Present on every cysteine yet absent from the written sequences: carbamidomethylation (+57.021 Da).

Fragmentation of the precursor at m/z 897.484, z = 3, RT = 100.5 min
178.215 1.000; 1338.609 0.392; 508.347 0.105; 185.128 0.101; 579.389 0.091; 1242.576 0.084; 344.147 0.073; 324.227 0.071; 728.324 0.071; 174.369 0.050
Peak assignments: 185.13 (b2), 324.23 (int PLL), 508.35 (int PLLLA), 579.39 (b6), 1338.61 (y12)
Sequence: ALAPLLLAFVTK[GG]PNSALESCSFAR
Match probability: 0.60

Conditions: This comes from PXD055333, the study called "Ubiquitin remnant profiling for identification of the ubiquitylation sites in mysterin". Sampled organism(s): Homo sapiens. Experimental condition: strain: HEK293T; material: cells; genotype: mysterin wild type overexpression; extract: K-ε-GG ubiquitin remnant peptide enrichment. The peptides result from digestion with trypsin. MS2 spectra: HCD, acquired on Orbitrap Fusion Lumos.